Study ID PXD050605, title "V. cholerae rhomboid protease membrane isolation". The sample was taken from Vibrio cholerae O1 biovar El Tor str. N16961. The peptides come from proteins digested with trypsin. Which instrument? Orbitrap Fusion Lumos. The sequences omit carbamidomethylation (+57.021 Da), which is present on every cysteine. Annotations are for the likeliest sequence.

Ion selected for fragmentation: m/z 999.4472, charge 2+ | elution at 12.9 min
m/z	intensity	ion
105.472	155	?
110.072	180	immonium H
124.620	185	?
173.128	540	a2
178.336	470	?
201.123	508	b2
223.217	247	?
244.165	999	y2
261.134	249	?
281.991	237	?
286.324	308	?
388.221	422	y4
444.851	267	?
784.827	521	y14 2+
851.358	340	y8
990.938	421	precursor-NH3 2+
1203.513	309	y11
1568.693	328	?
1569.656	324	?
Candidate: SLTQPMHSHQTSCDGSPK (0.90)
Elemental formula: C80H128N26O30S2 | Monoisotopic mass: 1996.8731 Da | Bond coverage: 6 of 17 | Stretches of unproven order: S1-L2, T3-Q4, P5-H7, S8-Q10, T11-D14, G15-S16, P17-K18